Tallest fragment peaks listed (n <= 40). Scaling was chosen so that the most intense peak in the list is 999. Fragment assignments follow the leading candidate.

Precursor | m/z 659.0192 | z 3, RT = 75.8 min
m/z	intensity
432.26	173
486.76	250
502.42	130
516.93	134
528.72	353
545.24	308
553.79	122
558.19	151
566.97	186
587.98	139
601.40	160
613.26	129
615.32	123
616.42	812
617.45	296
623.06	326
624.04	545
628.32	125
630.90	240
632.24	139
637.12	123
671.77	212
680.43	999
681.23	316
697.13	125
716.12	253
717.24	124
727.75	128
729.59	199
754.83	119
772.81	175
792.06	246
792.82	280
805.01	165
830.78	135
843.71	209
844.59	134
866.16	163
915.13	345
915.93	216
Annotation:
  432.26 y4
  545.24 y5 +L
  616.42 y6 +A
  729.59 y7 +I
  502.42 y9^2 +C(cam)N
  486.76 b9^2
  566.97 b10^2 +C(cam)
  624.04 b11^2 +N
  680.43 b12^2 +I
  716.12 b13^2 +A
  772.81 b14^2 +L
  915.13 b17^2 +DAV
  843.71 y8 or y15-H2O^2
  617.45 y6 isotope
Proposed sequence: AISRWSSLAC(cam)NIALDAVK
Probability: 90%
PTMs: carbamidomethylation on C10
Monoisotopic mass: 1974.0357 Da
Precursor error: +0.0 ppm
Share of listed intensity explained: 51%
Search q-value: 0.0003
Neutral mass: 1974.036 Da
Order not shown by the fragments: A1-A9, D15-V17

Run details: The material is from Homo sapiens. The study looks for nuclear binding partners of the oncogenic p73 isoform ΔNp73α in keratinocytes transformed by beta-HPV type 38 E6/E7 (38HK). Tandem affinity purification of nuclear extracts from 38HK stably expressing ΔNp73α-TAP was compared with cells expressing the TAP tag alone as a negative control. Sample conditions: strain: 38HK (HPV38 E6/E7-transformed keratinocytes); material: nuclear protein extract; extract: tandem affinity purification (IgG then calmodulin). Enzyme used for proteolysis: trypsin. Instrument = LTQ Orbitrap Elite; fragmentation = CID. Fragment m/z values are accurate only to about 0.5.